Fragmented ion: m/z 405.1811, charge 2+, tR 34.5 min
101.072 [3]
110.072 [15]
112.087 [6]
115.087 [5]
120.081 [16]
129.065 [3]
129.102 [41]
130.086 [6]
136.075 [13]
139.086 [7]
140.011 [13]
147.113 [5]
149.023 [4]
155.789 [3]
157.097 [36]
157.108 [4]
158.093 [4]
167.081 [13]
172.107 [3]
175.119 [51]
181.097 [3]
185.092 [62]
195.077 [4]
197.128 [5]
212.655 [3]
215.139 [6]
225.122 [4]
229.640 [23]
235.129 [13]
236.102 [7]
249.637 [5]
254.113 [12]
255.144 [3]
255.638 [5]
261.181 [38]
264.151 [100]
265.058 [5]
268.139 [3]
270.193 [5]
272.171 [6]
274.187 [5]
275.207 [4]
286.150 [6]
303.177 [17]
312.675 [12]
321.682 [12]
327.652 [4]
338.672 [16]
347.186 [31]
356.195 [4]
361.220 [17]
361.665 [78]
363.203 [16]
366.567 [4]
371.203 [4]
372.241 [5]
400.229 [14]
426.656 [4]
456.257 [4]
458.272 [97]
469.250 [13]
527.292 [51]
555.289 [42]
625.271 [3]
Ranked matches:
1) SPS(+79.97)PSVR [confident, 99%]
Chemical formula: C30H53N10O14P
Theoretical neutral mass: 808.3480 Da
Intensity explained: 57%
Bonds covered: 6 of 6
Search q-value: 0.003
Neutral mass: 808.348 Da
Order not fixed by the main ion series: none
Peak labels: {"Imm-R-NH3": 112.087, "a2": 157.097, "y1-H2O": 157.108, "y1-NH3": 158.093, "b2-H2O": 167.081, "y1": 175.119, "b2": 185.092, "y4 2+": 229.640, "b3-H3PO4": 254.113, "y5-H3PO4 2+": 264.151, "int PS(+79.97)": 265.058, "y2": 274.187, "y6-H3PO4 2+": 312.675, "precursor-H3PO4 2+": 356.195, "y3": 361.220, "y6 2+": 361.665, "y4": 458.272, "y5-H3PO4": 527.292, "y5": 625.271}

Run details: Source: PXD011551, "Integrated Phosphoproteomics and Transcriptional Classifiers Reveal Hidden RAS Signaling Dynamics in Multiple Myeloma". Organism(s): Homo sapiens. Recorded for this sample: health: multiple myeloma; strain: MM.1S; extract: phosphopeptide enrichment (Fe3+-IMAC). Proteins were proteolysed with trypsin. The spectra come from Q Exactive Plus, and fragmentation was by HCD.